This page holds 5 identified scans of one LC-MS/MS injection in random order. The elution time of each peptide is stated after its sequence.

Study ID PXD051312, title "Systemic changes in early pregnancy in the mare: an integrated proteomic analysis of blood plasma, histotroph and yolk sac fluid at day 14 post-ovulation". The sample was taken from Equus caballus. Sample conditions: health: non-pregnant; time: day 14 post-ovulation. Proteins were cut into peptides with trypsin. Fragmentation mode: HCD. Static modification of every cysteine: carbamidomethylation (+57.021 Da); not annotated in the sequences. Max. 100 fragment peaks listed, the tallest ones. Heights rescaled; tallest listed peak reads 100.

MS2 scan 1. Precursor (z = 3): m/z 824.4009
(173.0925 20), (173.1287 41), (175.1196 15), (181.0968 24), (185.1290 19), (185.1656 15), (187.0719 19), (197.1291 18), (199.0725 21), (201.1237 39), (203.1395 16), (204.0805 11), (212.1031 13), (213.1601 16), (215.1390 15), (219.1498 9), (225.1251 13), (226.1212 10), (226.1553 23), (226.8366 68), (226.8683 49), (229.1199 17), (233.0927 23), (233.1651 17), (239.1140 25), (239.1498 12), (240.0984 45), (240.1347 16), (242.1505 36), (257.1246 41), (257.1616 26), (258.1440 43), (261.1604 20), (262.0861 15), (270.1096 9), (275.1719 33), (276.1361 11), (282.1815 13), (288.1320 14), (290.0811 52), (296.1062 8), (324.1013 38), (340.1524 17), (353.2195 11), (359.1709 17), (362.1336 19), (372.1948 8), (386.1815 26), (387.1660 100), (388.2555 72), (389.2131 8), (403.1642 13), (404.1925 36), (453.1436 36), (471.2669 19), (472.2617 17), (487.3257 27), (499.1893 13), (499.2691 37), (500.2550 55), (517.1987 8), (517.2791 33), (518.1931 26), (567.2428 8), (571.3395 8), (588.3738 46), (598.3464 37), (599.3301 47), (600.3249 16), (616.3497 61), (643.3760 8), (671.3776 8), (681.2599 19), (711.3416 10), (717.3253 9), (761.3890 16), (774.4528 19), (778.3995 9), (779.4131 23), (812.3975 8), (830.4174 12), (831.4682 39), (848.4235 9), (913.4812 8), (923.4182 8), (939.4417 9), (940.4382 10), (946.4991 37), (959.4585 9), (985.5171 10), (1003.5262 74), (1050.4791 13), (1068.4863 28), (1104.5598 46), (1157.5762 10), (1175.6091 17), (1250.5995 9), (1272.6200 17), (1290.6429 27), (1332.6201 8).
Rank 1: QQFLVYCEIDATGN(deam)GWTVLQK
P(correct): 99%
Not ruled out: none in contention
Ion assignments:
ion	m/z
y2 +QK	275.1719
y3 +L	388.2555
y4 +V	487.3257
y5 +T	588.3738
y6 +W	774.4528
y7 +G	831.4682
y8 +N(deam)	946.4991
y9 +G	1003.5262
y10 +T	1104.5598
y11 +A	1175.6091
y12 +D	1290.6429
b2 +QQ	257.1246
b3 +F	404.1925
b4 +L	517.2791
b5 +V	616.3497
b6 +Y	779.4131
b7 +C	939.4417
b8 +E	1068.4863
y2-H2O	257.1616
y2-NH3	258.1440
y5-NH3	571.3395
y9-H2O	985.5171
y12-H2O	1272.6200
b2-H2O	239.1140
b2-NH3	240.0984
b3-H2O	386.1815
b3-NH3	387.1660
b4-H2O	499.2691
b4-NH3	500.2550
b5-H2O	598.3464
b5-NH3	599.3301
b6-H2O	761.3890
b8-H2O	1050.4791
internal AT	173.0925
internal TV-CO	173.1287
internal LV-CO	185.1656
internal DA	187.0719
internal TV	201.1237
internal LV	213.1601
internal ID	229.1199
internal FL-CO	233.1651
internal LQ	242.1505
internal FL	261.1604
internal CE-CO	262.0861
internal QF	276.1361
internal CE	290.0811
internal YC-CO	296.1062
internal YC	324.1013
internal CEI	403.1642
internal YCE	453.1436
internal CEID	518.1931
b7 M+1	940.4382
Recorded at 83.4 min

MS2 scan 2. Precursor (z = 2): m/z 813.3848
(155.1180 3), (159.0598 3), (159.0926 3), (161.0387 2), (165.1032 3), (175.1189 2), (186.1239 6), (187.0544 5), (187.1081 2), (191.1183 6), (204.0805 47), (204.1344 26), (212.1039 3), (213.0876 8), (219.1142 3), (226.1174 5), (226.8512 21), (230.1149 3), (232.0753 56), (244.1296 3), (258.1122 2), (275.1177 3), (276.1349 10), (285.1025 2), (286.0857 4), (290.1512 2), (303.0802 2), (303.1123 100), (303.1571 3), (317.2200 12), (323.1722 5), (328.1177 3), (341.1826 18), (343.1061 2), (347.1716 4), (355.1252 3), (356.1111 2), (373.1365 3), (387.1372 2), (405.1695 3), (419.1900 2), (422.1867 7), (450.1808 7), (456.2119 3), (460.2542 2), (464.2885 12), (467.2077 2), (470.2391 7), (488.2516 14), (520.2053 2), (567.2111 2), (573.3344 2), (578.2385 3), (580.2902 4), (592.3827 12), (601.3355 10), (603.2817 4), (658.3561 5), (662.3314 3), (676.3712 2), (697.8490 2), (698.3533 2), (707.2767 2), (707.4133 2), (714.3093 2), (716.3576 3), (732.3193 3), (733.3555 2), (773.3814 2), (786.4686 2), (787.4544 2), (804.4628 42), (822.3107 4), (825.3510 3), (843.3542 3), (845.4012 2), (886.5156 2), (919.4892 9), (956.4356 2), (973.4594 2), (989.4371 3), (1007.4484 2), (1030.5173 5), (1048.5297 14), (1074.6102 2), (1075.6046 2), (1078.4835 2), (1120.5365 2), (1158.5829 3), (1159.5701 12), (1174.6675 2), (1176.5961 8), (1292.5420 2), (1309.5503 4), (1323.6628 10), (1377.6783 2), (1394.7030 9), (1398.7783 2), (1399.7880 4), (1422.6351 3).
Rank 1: CAAFQEDPDKFLGK
P(correct): 99%
Not ruled out: none in contention
Ion assignments:
ion	m/z
y2 +GK	204.1344
y3 +L	317.2200
y4 +F	464.2885
y5 +K	592.3827
y6 +D	707.4133
y7 +P	804.4628
y8 +D	919.4892
y8²⁺	460.2542
y9 +E	1048.5297
y10 +Q	1176.5961
y11 +F	1323.6628
y11²⁺	662.3314
y12 +A	1394.7030
y12²⁺	697.8490
b2 +CA	232.0753
b3 +A	303.1123
b4 +F	450.1808
b5 +Q	578.2385
b6 +E	707.2767
b7 +D	822.3107
b11	1309.5503
b12 +L	1422.6351
y2-H2O	186.1239
y2-NH3	187.1081
y9-H2O	1030.5173
y10-H2O	1158.5829
y10-NH3	1159.5701
y10-NH3²⁺	580.2902
y12-NH3	1377.6783
b3-H2O	285.1025
b11-NH3	1292.5420
a2	204.0805
a3	275.1177
a4	422.1867
internal AF-CO	191.1183
internal DP	213.0876
internal AF	219.1142
internal DK	244.1296
internal FQ	276.1349
internal AAF	290.1512
internal PDK	341.1826
internal AFQ	347.1716
internal QED-H2O	355.1252
internal QED	373.1365
internal DPDK	456.2119
internal PDKF	488.2516
internal FQED	520.2053
internal PDKFL	601.3355
internal PDKFLG	658.3561
y12²⁺ M+1	698.3533
Recorded at 50.2 min

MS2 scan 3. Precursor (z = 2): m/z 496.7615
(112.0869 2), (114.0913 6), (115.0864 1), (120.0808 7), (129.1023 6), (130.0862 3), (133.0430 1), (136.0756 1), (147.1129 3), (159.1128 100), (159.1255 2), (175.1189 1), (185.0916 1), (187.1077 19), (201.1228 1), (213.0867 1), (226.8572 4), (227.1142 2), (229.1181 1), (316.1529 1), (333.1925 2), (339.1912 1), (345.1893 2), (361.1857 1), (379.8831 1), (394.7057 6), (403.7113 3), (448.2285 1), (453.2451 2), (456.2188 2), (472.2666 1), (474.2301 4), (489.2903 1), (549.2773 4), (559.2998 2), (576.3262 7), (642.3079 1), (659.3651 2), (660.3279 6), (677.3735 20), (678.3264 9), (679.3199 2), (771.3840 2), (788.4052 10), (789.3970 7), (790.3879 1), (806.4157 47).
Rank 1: SVETSRWK
P(correct): 99%
Not ruled out: none in contention
Ion assignments:
ion	m/z
y1 +K	147.1129
y2 +W	333.1925
y3 +R	489.2903
y4 +S	576.3262
y5 +T	677.3735
y5²⁺	339.1912
y6 +E	806.4157
y6²⁺	403.7113
y7²⁺ +V	453.2451
b2 +SV	187.1077
b3 +E	316.1529
b6 +TSR	660.3279
y1-H2O	129.1023
y1-NH3	130.0862
y3-NH3	472.2666
y4-NH3	559.2998
y5-H2O	659.3651
y6-H2O	788.4052
y6-NH3	789.3970
y6-H2O²⁺	394.7057
a2	159.1128
internal VE-CO	201.1228
internal VE	229.1181
internal TSR	345.1893
internal ETSR	474.2301
imm. R-NH3	112.0869
Recorded at 28.1 min

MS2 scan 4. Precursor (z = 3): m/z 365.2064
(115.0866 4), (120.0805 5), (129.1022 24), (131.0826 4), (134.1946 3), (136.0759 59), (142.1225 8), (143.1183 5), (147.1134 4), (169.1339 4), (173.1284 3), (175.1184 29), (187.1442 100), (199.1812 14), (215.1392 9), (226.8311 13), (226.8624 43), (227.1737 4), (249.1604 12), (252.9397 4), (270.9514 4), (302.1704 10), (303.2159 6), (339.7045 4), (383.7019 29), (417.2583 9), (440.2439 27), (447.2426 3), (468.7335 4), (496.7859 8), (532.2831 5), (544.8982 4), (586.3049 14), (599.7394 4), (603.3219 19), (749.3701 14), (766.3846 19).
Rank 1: TLIYAN(deam)NKR
P(correct): 95%
Not ruled out: TLIYANN(deam)KR [5%]
Same sequence; the site is what is uncertain.
Ion assignments (top candidate):
ion	m/z
y1 +R	175.1184
y2 +K	303.2159
y3 +N	417.2583
y4 +N(deam)	532.2831
y5 +A	603.3219
y6 +Y	766.3846
y6²⁺	383.7019
y7²⁺ +I	440.2439
y8²⁺ +L	496.7859
b2 +TL	215.1392
y5-NH3	586.3049
y6-NH3	749.3701
a2	187.1442
internal LI-CO	199.1812
internal LI	227.1737
imm. Y	136.0759
Recorded at 22.2 min

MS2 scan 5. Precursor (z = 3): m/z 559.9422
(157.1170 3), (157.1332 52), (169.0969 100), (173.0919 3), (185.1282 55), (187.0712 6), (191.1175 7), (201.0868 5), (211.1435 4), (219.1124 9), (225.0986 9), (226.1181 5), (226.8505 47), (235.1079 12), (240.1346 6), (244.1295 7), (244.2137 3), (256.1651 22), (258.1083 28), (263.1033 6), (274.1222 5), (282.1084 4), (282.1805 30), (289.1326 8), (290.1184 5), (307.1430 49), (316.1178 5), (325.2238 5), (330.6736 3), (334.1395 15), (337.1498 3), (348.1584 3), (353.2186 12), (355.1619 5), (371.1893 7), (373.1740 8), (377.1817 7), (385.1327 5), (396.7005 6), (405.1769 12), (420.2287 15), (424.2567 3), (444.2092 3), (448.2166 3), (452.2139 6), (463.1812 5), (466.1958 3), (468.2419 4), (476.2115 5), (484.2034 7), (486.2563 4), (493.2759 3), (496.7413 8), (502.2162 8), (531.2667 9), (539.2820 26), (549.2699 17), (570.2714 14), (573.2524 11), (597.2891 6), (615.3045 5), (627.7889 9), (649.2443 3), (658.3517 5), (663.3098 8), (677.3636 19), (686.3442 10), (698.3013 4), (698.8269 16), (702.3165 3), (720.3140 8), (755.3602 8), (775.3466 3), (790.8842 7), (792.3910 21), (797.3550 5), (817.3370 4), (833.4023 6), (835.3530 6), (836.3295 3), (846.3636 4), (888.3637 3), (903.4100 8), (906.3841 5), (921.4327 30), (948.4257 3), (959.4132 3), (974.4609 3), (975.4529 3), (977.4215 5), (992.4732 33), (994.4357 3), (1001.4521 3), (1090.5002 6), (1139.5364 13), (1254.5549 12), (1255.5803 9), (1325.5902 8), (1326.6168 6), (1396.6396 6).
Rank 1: PALAADFAEDKEICK
P(correct): 99%
Not ruled out: none in contention
Ion assignments:
ion	m/z
y2 +CK	307.1430
y3 +I	420.2287
y4 +E	549.2699
y5 +K	677.3636
y6 +D	792.3910
y6²⁺	396.7005
y7 +E	921.4327
y8 +A	992.4732
y8²⁺	496.7413
y9 +F	1139.5364
y9²⁺	570.2714
y10 +D	1254.5549
y10²⁺	627.7889
y11 +A	1325.5902
y11²⁺	663.3098
y12 +A	1396.6396
y12²⁺	698.8269
y13²⁺ +L	755.3602
y14²⁺ +A	790.8842
b2 +PA	169.0969
b3 +L	282.1805
b4 +A	353.2186
b5 +A	424.2567
b6 +D	539.2820
b7 +F	686.3442
b10 +AED	1001.4521
y2-H2O	289.1326
y2-NH3	290.1184
y4-H2O	531.2667
y5-NH3²⁺	330.6736
y7-H2O	903.4100
y7-H2O²⁺	452.2139
y8-H2O	974.4609
y8-NH3	975.4529
a4	325.2238
a7	658.3517
internal AL-CO	157.1332
internal AE-CO	173.0919
internal AL	185.1282
internal AD	187.0712
internal FA-CO	191.1175
internal AE	201.0868
internal FA	219.1124
internal DF-CO	235.1079
internal DK	244.1295
internal ALA	256.1651
internal AAD	258.1083
internal DF	263.1033
internal IC	274.1222
internal ADF	334.1395
internal EDK-H2O	355.1619
internal LAAD	371.1893
internal EDK	373.1740
internal AADF	405.1769
internal AEDK	444.2092
internal DFAE	463.1812
internal DKEI	486.2563
internal EDKE	502.2162
Recorded at 69.7 min